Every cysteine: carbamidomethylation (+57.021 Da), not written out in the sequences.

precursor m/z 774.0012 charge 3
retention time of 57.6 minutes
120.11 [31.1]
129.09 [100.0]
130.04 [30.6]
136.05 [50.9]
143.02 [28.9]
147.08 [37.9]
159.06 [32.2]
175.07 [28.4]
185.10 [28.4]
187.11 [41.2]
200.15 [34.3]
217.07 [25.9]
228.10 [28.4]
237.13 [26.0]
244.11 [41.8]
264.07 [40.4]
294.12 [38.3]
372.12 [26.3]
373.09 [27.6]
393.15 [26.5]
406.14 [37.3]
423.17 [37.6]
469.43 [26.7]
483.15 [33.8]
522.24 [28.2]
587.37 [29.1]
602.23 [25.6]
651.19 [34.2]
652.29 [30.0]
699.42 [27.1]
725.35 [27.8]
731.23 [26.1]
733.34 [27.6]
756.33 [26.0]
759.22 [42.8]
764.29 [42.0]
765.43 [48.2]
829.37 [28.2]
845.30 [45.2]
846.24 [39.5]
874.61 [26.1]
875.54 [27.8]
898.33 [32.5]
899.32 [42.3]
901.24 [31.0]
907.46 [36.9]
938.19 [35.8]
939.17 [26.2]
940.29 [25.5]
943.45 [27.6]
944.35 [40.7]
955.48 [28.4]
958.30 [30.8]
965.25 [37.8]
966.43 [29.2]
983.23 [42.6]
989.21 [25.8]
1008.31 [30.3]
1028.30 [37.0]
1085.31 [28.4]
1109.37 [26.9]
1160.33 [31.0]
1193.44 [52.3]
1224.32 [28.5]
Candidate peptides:
* M[+15.9949]FDKDGDGTIDTDELEEVM[+15.9949]K (very strong, 99%)
PTMs: oxidation on M1 and oxidation on M19
Formula: C95H150N22O41S2
Matched intensity: 25%
Bonds covered: 10 of 19
Precursor neutral mass: 2318.982 Da
Fragment ions:
120.11 [31.1] "imm F"
129.09 [100.0] "y1-18"
130.04 [30.6] "?"
136.05 [50.9] "?"
143.02 [28.9] "?"
147.08 [37.9] "y1"
159.06 [32.2] "?"
175.07 [28.4] "?"
185.10 [28.4] "?"
187.11 [41.2] "?"
200.15 [34.3] "?"
217.07 [25.9] "?"
228.10 [28.4] "?"
237.13 [26.0] "?"
244.11 [41.8] "?"
264.07 [40.4] "?"
294.12 [38.3] "y2"
372.12 [26.3] "?"
373.09 [27.6] "?"
393.15 [26.5] "y3"
406.14 [37.3] "?"
423.17 [37.6] "?"
469.43 [26.7] "?"
483.15 [33.8] "?"
522.24 [28.2] "y4"
587.37 [29.1] "?"
602.23 [25.6] "?"
651.19 [34.2] "y5"
652.29 [30.0] "?"
699.42 [27.1] "?"
725.35 [27.8] "?"
731.23 [26.1] "?"
733.34 [27.6] "?"
756.33 [26.0] "?"
759.22 [42.8] "?"
764.29 [42.0] "y6"
765.43 [48.2] "?"
829.37 [28.2] "?"
845.30 [45.2] "?"
846.24 [39.5] "?"
874.61 [26.1] "?"
875.54 [27.8] "?"
898.33 [32.5] "?"
899.32 [42.3] "?"
901.24 [31.0] "?"
907.46 [36.9] "?"
938.19 [35.8] "?"
939.17 [26.2] "?"
940.29 [25.5] "?"
943.45 [27.6] "?"
944.35 [40.7] "?"
955.48 [28.4] "?"
958.30 [30.8] "?"
965.25 [37.8] "b9-18"
966.43 [29.2] "b9-18 iso1"
983.23 [42.6] "b9"
989.21 [25.8] "?"
1008.31 [30.3] "y8"
1028.30 [37.0] "?"
1085.31 [28.4] "?"
1109.37 [26.9] "y9"
1160.33 [31.0] "?"
1193.44 [52.3] "?"
1224.32 [28.5] "y10"

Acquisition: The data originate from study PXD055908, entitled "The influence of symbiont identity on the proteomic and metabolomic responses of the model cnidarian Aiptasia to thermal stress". The analysed material came from Exaiptasia diaphana. The study asks how the identity of the dinoflagellate symbiont (native Breviolum minutum versus non-native Symbiodinium microadriaticum or Durusdinium trenchii) shapes the host proteome and metabolome response of the anemone Aiptasia to heat stress. Inoculated anemones were kept at control temperature or ramped to 32 °C, with 5 replicate jars per symbiont and temperature, and the host fraction was analysed. Conditions of this sample: material: host tissue fraction (symbionts removed). For digestion, trypsin was used. The instrument in this experiment was Orbitrap Fusion Lumos; ions were fragmented by HCD. MS2 resolution: low (0.5 m/z tolerance).